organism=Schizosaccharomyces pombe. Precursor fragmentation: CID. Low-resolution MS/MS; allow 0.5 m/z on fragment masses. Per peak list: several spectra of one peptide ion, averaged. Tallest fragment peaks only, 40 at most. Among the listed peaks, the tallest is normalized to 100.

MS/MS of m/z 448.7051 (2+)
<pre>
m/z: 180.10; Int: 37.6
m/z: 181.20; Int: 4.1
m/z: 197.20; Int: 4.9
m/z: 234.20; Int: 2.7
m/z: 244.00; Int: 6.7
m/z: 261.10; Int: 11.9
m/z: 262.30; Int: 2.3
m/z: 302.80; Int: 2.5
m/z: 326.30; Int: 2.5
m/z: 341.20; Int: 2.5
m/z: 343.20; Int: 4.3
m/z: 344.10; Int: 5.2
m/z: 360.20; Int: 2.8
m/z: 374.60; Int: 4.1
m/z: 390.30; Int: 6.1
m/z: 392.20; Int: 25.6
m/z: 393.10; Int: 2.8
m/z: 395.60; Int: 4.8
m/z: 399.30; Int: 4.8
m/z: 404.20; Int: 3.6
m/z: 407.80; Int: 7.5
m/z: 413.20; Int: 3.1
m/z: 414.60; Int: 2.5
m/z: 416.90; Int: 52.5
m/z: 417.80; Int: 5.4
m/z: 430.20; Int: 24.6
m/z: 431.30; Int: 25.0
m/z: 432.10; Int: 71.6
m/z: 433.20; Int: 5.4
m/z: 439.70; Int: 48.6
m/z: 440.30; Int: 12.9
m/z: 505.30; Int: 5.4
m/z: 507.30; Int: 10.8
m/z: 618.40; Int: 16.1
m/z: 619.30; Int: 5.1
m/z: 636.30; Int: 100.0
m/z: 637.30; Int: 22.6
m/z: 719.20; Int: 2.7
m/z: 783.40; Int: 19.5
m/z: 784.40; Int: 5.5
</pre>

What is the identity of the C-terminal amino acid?
Lysine [K].

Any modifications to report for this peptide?
Yes, specifically oxidation on M2.

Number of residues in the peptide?
8 residues in total.

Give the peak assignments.
- 234.20: y2
- 392.20: y4
- 507.30: y5
- 636.30: y6
- 783.40: y7
- 261.10: b2
- 390.30: b3
- 505.30: b4
- 618.40: y6-18
- 439.70: prec-18^2
- 393.10: y4+i
- 637.30: y6+i
- 784.40: y7+i

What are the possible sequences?
  LM(ox)EDGTSK 0.99

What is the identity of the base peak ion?
Identity of m/z 636.30: y6 - the last 6 residues (EDGTSK), charge 1+.

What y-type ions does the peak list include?
y2, y4, y5, y6 and y7.

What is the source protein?
Fatty acid synthase subunit beta (fas1, Q9UUG0), residues 1760 to 1767.